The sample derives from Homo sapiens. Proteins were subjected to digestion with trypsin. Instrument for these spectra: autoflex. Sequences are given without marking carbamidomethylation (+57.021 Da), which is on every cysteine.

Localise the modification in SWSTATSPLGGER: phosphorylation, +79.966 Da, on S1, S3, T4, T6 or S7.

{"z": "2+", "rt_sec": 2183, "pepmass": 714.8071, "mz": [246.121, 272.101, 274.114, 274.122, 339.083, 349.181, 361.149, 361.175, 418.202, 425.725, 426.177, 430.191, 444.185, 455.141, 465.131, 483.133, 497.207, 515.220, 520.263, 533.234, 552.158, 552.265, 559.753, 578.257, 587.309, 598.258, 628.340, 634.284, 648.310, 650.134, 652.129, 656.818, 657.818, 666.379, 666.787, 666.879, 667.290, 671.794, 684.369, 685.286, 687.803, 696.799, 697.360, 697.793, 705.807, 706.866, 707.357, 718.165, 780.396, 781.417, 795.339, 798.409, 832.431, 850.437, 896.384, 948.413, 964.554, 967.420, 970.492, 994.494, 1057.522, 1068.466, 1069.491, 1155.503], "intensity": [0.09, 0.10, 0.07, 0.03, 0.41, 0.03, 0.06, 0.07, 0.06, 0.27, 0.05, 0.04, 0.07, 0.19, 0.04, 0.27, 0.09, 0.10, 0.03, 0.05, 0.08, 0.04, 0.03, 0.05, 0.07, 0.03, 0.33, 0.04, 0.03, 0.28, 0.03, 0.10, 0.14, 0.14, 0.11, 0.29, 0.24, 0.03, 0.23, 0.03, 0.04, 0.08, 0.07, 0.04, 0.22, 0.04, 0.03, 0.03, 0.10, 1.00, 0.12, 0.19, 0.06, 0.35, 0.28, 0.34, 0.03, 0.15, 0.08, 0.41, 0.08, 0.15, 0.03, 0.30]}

The modified residue is S7: SWSTATS[+79.9663]PLGGER. Modification at S7 explains b6 at 634.284 and y7 at 795.339; modification at T6 does not. y7 at 795.339, y8 at 896.384 and y9 at 967.420: consistent with S7, not with T4. Supporting ion data: y8 at 896.384, y9 at 967.420 and y10 at 1068.466. Fit: S7, not S3.

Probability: 99%
Ion assignments: y4 = 418.20, y6 = 628.34, y7 = 795.34, y8 = 896.38, y9 = 967.42, y10 = 1068.47, y11 = 1155.50, y11^2 = 578.26, b2 = 274.12, b3 = 361.15, b5 = 533.23, b6 = 634.28, y7-H3PO4 = 697.36, y7-H3PO4^2 = 349.18, y8-H3PO4 = 798.41, y10-H3PO4 = 970.49, y11-H3PO4 = 1057.52, b4-H2O = 444.19, b5-H2O = 515.22, a2 = 246.12, prec-H2O^2 = 705.81